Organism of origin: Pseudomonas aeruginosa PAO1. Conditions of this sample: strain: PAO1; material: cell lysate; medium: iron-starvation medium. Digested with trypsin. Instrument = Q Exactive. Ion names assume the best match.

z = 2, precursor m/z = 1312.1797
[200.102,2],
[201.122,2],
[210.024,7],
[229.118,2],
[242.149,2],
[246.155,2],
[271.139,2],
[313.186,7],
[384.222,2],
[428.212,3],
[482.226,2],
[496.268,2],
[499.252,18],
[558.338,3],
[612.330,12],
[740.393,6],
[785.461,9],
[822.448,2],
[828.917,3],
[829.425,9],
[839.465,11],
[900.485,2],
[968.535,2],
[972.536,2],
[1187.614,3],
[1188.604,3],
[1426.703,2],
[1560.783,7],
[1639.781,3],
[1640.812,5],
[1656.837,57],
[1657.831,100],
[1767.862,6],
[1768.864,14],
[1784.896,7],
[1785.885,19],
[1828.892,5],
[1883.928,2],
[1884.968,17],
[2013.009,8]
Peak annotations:
246.155,y2
558.338,y5
785.461,y7
900.485,y8
1187.614,y11
1656.837,y15
828.917,y15^2
1784.896,y16
1883.928,y17
229.118,b2
428.212,b4
499.252,b5
612.330,b6
740.393,b7
839.465,b8
1639.781,y15-NH3
1767.862,y16-NH3
482.226,b5-NH3
822.448,b8-NH3
201.122,a2
200.102,int(AQ)
242.149,int(LQ)
271.139,int(AQA)
313.186,int(IAQ)
384.222,int(IAQA)
1657.831,y15 isotope
First choice: DIAQALQVQPPFQSEADVQAQIAR
Confidence: almost certain
PTMs: none
Molecular formula: C114H183N33O38
Backbone bonds with an ion: 12 of 23
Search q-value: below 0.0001
From protein: NH(3)-dependent NAD(+) synthetase (nadE, Q9HUP3)
Organism: Pseudomonas aeruginosa
Precursor neutral mass: 2622.345 Da
Stretches of unproven order: D1-I2, A3-Q4, P10-Q13, S14-A16, V18-Q19, A20-I22, A23-R24